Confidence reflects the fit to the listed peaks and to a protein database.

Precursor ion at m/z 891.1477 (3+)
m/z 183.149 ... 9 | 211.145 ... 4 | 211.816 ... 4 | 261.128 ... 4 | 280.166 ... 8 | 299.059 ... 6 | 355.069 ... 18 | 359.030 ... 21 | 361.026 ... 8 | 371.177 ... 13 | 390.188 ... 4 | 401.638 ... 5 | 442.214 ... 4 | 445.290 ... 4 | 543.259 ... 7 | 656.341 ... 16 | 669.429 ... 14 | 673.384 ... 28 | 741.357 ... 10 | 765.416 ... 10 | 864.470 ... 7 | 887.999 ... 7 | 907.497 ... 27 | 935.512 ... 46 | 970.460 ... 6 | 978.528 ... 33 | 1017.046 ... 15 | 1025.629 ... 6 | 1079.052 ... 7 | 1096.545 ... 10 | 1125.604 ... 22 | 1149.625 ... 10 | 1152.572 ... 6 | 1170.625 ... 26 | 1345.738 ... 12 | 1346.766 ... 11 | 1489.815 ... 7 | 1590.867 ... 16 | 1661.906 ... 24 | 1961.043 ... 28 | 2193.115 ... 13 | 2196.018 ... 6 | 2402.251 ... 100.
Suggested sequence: VGLPLC(cam)AGELATGSPVTLGIRPEHLN (0.90)
Modified residues: carbamidomethylation on C6
Calculated monoisotopic mass: 2670.4163 Da
Cleavages seen: 10 of 25
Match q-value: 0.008
Residues whose order the peaks leave open: V1-L3, P4-L5, C6-A7, G8-E9, G13-S14, P15-V16, T17-L18, G19-N26
Annotation:
m/z 935.512: y8
m/z 1149.625: y10
m/z 1345.738: y12
m/z 673.384: y12 2+
m/z 1489.815: y14
m/z 1590.867: y15
m/z 1661.906: y16
m/z 887.999: y17 2+
m/z 1961.043: y19
m/z 1096.545: y21 2+
m/z 2402.251: y23
m/z 183.149: internal LP-CO
m/z 211.145: internal LP
m/z 371.177: internal PLC(cam)
m/z 442.214: internal PLC(cam)A

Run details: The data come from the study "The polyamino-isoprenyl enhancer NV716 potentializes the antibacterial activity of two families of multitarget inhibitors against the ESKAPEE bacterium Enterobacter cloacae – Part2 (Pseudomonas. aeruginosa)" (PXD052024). Sample origin: Pseudomonas aeruginosa BWHPSA046. Lysate (1 mg/mL) incubated with CyC32yne 200 µM or DMSO overnight; click reaction with desthiobiotin-PEG3-azide; acetone precipitation; streptavidin enrichment; in-gel trypsin digestion; nanoLC-MS/MS on Q Exactive Plus (HCD). Sample details: strain: PAO1; material: total cell lysate; extract: streptavidin enrichment of desthiobiotin-clicked proteins. enzyme=trypsin. Which instrument? Q Exactive Plus. Peaks come from MaxQuant's processed lists, in which most multiply charged fragments are given as 1+.